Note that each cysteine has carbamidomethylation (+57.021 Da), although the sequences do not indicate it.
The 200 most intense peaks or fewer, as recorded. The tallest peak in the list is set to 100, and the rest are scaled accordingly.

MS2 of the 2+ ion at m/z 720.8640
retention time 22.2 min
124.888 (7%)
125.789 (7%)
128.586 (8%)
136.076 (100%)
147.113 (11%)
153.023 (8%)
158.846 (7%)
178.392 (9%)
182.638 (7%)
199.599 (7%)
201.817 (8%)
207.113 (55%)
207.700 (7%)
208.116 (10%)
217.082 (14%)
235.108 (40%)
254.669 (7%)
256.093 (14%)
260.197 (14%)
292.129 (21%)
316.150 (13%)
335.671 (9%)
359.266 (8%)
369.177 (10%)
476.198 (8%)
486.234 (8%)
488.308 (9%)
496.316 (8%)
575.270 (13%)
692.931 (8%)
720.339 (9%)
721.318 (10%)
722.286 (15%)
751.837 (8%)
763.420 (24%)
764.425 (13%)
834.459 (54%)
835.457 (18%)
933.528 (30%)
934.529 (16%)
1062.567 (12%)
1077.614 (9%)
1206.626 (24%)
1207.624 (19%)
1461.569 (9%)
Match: YAGSEVASTSEVLK (99%)
Modifications: none
Chemical formula: C62H101N15O24
Calculated monoisotopic mass: 1439.7144 Da
Precursor error: -0.7 ppm
Observed mass: 1439.713 Da
Peak identities:
m/z 147.113: y1
m/z 260.197: y2
m/z 359.266: y3
m/z 488.308: y4
m/z 763.420: y7
m/z 834.459: y8
m/z 933.528: y9
m/z 1062.567: y10
m/z 1206.626: y12
m/z 235.108: b2
m/z 292.129: b3
m/z 207.113: a2
m/z 217.082: int SE
m/z 316.150: int SEV
m/z 136.076: Imm-Y
m/z 208.116: a2 M+1
m/z 764.425: y7 M+1
m/z 835.457: y8 M+1
m/z 934.529: y9 M+1
m/z 1207.624: y12 M+1

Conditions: Proteins were subjected to digestion with trypsin. Instrument used: Q Exactive.